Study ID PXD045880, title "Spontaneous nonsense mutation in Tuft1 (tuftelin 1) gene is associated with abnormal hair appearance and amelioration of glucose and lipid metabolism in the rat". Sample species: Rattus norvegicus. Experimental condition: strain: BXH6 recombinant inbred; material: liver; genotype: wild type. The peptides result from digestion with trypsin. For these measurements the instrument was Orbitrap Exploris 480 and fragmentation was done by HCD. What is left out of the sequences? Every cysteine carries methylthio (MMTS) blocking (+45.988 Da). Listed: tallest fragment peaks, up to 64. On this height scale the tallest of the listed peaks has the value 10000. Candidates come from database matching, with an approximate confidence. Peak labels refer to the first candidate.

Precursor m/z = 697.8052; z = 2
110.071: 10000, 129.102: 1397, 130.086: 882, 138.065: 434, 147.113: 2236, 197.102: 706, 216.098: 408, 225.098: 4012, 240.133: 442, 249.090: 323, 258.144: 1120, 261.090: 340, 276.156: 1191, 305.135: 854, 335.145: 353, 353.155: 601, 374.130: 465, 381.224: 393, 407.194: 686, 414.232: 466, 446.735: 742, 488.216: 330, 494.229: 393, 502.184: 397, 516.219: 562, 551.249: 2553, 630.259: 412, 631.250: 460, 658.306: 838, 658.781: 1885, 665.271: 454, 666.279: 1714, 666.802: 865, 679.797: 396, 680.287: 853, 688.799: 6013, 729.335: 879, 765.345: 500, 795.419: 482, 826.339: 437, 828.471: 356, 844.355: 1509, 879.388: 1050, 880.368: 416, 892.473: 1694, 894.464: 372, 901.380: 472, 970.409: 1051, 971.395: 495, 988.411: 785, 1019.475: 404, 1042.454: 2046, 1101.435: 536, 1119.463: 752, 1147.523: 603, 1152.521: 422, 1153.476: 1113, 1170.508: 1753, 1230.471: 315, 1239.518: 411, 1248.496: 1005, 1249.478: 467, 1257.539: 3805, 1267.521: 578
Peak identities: 147.113 (y1) | 276.156 (y2) | 407.194 (y3) | 494.229 (y4) | 551.249 (y5) | 666.279 (y6) | 765.345 (y7) | 879.388 (y8) | 1042.454 (y9) | 1170.508 (y10) | 1257.539 (y11) | 225.098 (b2) | 353.155 (b3) | 516.219 (b4) | 630.259 (b5) | 729.335 (b6) | 844.355 (b7) | 901.380 (b8) | 988.411 (b9) | 1119.463 (b10) | 1248.496 (b11) | 129.102 (y1-H2O) | 130.086 (y1-NH3) | 258.144 (y2-H2O) | 1153.476 (y10-NH3) | 1239.518 (y11-H2O) | 335.145 (b3-H2O) | 826.339 (b7-H2O) | 970.409 (b9-H2O) | 971.395 (b9-NH3) | 1101.435 (b10-H2O) | 1230.471 (b11-H2O) | 197.102 (a2) | 688.799 (p-H2O²⁺) | 216.098 (int SQ) | 261.090 (int ME) | 110.071 (immonium H)
Proposed sequence: HSQYNVDGSMEK - 0.99
Molecular formula: C57H87N17O22S; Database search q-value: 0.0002; Protein: Serine/threonine-protein phosphatase PGAM5, mitochondrial (Pgam5, Q562B5); Location: 104-115; Species: Rattus norvegicus; Measured neutral mass: 1393.596 Da